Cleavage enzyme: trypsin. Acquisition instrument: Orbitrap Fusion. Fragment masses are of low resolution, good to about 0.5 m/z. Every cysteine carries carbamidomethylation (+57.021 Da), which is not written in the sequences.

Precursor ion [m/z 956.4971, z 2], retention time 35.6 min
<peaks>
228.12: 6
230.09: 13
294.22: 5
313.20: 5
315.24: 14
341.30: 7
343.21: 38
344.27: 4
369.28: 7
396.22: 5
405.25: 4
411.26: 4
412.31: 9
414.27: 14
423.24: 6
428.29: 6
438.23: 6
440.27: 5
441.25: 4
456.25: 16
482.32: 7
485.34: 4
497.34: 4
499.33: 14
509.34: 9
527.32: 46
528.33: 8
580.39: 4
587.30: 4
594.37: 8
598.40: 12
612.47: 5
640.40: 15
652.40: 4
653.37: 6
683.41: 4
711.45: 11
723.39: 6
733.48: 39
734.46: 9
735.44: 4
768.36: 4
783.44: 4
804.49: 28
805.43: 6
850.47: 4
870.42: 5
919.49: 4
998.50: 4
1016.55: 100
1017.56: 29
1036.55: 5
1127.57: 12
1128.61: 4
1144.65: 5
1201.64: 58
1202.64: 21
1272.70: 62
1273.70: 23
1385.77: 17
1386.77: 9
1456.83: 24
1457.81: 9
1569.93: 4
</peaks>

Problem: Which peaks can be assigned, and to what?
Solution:
294.22 → y2 +FK
423.24 → y3 +E
733.48 → y6 +PNV
804.49 → y7 +A
919.49 → y8 +D
1016.55 → y9 +P
1144.65 → y10 +Q
1201.64 → y11 +G
1272.70 → y12 +A
1385.77 → y13 +I
1456.83 → y14 +A
1569.93 → y15 +I
230.09 → b3 +DGG
343.21 → b4 +L
456.25 → b5 +I
527.32 → b6 +A
640.40 → b7 +I
711.45 → b8 +A
768.36 → b9 +G
405.25 → y3-18
998.50 → y9-18
1127.57 → y10-17
438.23 → b5-18
509.34 → b6-18
315.24 → a4
428.29 → a5
499.33 → a6
612.47 → a7
683.41 → a8
528.33 → b6 isotope
734.46 → y6 isotope
805.43 → y7 isotope
1017.56 → y9 isotope
1128.61 → y10-17 isotope
1202.64 → y11 isotope
1273.70 → y12 isotope
1386.77 → y13 isotope
1457.81 → y14 isotope

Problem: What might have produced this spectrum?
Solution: DGGLIAIAGQPDAPNVEFK [99%]

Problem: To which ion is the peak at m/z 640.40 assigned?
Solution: The peak at m/z 640.40 is assigned to b7, which represents the first 7 residues (DGGLIAI), charge 1+.

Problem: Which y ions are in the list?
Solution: y2, y3, y6, y7, y8, y9, y10, y11, y12, y13, y14 and y15.